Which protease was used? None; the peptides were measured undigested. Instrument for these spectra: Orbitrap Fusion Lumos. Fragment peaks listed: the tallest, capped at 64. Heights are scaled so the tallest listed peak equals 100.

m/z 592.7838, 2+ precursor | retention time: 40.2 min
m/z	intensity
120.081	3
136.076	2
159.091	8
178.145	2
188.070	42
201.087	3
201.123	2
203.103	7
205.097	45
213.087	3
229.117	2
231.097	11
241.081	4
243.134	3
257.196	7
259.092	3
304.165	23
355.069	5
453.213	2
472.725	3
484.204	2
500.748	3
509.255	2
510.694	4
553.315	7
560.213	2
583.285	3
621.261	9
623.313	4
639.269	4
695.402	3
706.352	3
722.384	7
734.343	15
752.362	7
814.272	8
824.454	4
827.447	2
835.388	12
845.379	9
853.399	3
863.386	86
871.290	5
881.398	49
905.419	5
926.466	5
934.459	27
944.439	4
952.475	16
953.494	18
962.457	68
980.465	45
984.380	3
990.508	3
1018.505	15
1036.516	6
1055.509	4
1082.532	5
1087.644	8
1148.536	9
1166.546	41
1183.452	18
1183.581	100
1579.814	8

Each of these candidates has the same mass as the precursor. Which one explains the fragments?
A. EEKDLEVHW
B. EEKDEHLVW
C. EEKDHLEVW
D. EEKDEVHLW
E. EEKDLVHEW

It's C: EEKDHLEVW. The counts of b and y ions that match are 5 for A, 7 for B, 9 for C, 5 for D and 5 for E.

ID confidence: almost certain, 99%
Peaks accounted for: 205.097 (y_1); 304.165 (y_2); 926.466 (y_7); 1055.509 (y_8); 259.092 (b_2); 639.269 (b_5); 752.362 (b_6); 881.398 (b_7); 980.465 (b_8); 241.081 (b_2-H2O); 484.204 (b_4-H2O); 621.261 (b_5-H2O); 734.343 (b_6-H2O); 863.386 (b_7-H2O); 962.457 (b_8-H2O); 231.097 (a_2); 853.399 (a_7); 952.475 (a_8); 201.123 (int. EV-CO); 229.117 (int. EV); 243.134 (int. LE); 159.091 (immonium W)